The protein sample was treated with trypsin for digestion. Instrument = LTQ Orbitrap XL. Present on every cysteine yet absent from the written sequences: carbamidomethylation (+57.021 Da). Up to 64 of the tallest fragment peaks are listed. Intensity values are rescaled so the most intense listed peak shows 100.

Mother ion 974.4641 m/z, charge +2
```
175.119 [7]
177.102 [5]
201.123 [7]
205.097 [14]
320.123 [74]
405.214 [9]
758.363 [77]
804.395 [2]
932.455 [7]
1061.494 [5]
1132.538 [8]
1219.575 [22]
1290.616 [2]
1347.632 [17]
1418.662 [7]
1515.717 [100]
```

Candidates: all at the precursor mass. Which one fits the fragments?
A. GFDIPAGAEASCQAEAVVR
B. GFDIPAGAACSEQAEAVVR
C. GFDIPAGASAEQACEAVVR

C fits best. Matched b and y ions by option: 10 for A, 9 for B and 13 for C.

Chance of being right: 0.99
Ion assignments:
175.119 y1
804.395 y7
932.455 y8
1061.494 y9
1132.538 y10
1219.575 y11
1290.616 y12
1347.632 y13
1418.662 y14
1515.717 y15
758.363 y15++
205.097 b2
320.123 b3
177.102 a2